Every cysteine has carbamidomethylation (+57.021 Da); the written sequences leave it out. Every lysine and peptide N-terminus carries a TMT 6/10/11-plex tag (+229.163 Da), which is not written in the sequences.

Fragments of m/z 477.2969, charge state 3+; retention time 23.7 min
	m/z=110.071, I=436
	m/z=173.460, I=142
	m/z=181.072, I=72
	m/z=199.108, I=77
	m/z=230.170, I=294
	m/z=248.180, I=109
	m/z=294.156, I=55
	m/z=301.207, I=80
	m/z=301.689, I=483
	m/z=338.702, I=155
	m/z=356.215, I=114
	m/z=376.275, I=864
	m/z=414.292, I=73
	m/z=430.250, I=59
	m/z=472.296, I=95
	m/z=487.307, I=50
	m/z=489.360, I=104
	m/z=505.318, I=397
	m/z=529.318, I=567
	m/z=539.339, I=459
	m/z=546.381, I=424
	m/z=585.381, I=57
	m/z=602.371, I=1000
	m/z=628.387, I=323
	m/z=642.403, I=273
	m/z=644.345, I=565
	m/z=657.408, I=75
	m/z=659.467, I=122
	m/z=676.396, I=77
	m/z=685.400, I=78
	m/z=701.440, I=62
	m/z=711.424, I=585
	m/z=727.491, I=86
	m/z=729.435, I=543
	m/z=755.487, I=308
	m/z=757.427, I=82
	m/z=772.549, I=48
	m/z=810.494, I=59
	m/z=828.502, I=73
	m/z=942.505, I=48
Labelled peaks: y1 +K (376.28); y2 +E (505.32); y3 +P (602.37); y3^2 (301.69); y4 +V (701.44); b1 +A (301.21); b2 +L (414.29); b3 +D (529.32); b4 +V (628.39); b5 +T (729.44); b6 +V (828.50); y2-H2O (487.31); b5-H2O (711.42); b6-H2O (810.49); intact tag (230.17)
Proposed sequence: ALDVTVPEK (99%)
Molecular formula: C59[13C]8H114N12[15N]2O19
Theoretical neutral mass: 1428.8594 Da
Backbone bonds with an ion: 8 of 8
Source protein: FSD1-like protein (FSD1L, Q9BXM9)
Likely co-fragmented peptide: AEVDLQGIK/3 at m/z 477.63, with b2 (430.25); y2 (489.36); y3 (546.38); b4 (644.35); b5 (757.43); b7 (942.51)

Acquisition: Sample source (organism): Homo sapiens. The sample: material: sperm from semen; clinical group: normal. The digestion used trypsin. Peptides were fragmented with HCD and the spectra were recorded on Orbitrap Fusion.